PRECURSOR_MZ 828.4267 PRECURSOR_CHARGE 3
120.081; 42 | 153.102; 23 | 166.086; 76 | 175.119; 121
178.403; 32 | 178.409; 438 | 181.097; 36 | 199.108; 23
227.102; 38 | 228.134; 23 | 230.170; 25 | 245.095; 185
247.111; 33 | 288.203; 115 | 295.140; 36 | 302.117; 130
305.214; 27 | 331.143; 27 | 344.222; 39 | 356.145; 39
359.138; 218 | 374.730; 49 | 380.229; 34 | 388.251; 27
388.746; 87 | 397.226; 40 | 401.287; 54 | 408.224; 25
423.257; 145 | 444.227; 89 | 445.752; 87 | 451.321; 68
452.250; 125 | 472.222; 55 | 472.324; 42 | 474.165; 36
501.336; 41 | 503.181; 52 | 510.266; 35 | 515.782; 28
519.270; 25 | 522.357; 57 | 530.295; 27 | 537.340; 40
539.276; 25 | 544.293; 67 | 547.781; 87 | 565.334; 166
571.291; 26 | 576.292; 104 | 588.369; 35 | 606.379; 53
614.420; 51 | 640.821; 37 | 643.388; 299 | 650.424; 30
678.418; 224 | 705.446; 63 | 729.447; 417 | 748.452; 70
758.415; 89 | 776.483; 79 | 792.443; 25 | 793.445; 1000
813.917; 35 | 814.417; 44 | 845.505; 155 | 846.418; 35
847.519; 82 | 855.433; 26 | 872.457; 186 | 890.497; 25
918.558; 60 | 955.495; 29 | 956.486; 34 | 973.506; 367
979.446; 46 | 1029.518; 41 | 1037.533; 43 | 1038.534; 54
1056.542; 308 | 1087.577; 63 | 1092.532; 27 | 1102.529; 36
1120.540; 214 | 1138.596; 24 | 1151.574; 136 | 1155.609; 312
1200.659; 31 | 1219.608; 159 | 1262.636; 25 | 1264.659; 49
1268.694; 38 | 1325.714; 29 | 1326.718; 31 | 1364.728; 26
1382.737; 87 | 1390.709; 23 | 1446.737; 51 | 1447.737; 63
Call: (tmtpro)-M(diox)LLDPMGGIVM(ox)TNDGNAILR
Estimated confidence: 0.45
Also possible: (tmtpro)-MLLDPM(diox)GGIVM(ox)TNDGNAILR (confidence 0.25); (tmtpro)-M(ox)LLDPM(diox)GGIVMTNDGNAILR (confidence 0.15)
Positional isomers that this scan does not fully resolve.
From protein: T-complex protein 1 subunit gamma (CCT3, P49368)
Location: 49-68
Peak assignments under the best match: 175.119 [y_1+]; 228.134 [int GGI]; 288.203 [y_2+]; 305.214 [intact tag]; 401.287 [y_3+]; 472.324 [y_4+]; 643.388 [y_6+]; 758.415 [y_7+]; 855.433 [y_8-NH3+]; 872.457 [y_8+]; 955.495 [y_9-H2O+]; 956.486 [y_9-NH3+]; 973.506 [y_9+]; 1037.533 [b_6+]; 1038.534 [b_6+ iso1]; 1056.542 [y_10-CH4SO+]; 1102.529 [y_10-H2O+]; 1120.540 [y_10+]; 1151.574 [b_8+]; 1155.609 [y_11-CH4SO+]; 1219.608 [y_11+]; 1264.659 [b_9+]; 1268.694 [y_12-CH4SO+]; 1325.714 [y_13-CH4SO+]; 1326.718 [y_13-CH4SO+ iso1]; 1382.737 [y_14-CH4SO+]; 1446.737 [y_14+]; 1447.737 [y_14+ iso1]

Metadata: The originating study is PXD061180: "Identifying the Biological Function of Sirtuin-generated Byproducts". The sample material stems from Homo sapiens. HCT116 NP-40 lysates treated 30 min with 1 mM metabolite or water, heated 48-58 °C, soluble fraction pooled, SP3 trypsin/LysC digestion, TMTpro labelling, basic RP fractionation (12 fractions), nanoLC-MS/MS on Orbitrap Fusion Lumos, HCD MS2. Experimental condition: strain: HCT116; material: cell lysate; extract: soluble fraction after 48-58 °C heat gradient; multiplexed treatments: water control, O-acetyl-ADP-ribose, ADP-ribose, nicotinamide, NAD, AMP (1 mM each). Protein cleavage by trypsin. Tandem mass spectra were obtained on Orbitrap Fusion Lumos by means of HCD fragmentation.